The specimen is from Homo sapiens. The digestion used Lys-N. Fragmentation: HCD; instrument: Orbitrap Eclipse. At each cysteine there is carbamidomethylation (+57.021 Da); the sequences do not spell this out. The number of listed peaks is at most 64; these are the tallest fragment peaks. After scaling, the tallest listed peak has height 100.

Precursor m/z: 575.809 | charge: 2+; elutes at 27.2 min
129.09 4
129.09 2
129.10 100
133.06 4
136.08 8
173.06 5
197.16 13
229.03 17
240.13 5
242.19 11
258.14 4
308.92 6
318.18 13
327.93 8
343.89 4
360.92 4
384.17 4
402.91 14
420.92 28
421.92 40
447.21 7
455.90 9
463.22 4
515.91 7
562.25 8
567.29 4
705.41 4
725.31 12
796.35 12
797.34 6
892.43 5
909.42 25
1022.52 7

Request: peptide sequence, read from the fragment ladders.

The precursor ion (m/z 575.809, charge 2+) has a neutral mass of 1149.603 Da.

y ladder, read from the C-terminal end, beginning with water plus a proton (19.018):
y1 133.06: +114.04 = N
y3 318.18: +185.12 = a gap that may be G + K (this step gives no order)
y4 447.21: +129.03 = E
y5 562.25: +115.04 = D
y6 725.31: +163.06 = Y
y7 796.35: +71.04 = A
y8 909.42: +113.07 = L/I
y9 1022.52: +113.10 = L/I
Interval from the last y ion to the full peptide (MH+): 128.09 = K

Putting the steps together: KLLAYDE{185.12}N. This is not a full sequence. Read L as L or I.

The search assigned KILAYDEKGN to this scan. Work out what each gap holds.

185.12 = KG (calculated 185.116)
The peptide's calculated mass is 1149.603 Da.

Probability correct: 99%
Annotated peaks: 133.06 = y1 | 136.08 = imm. Y | 173.06 = y2-NH3 | 242.19 = b2 | 318.18 = y3 | 447.21 = y4 | 463.22 = int(LAYD) | 562.25 = y5 | 567.29 = parent-NH3^2+ | 725.31 = y6 | 796.35 = y7 | 909.42 = y8 | 1022.52 = y9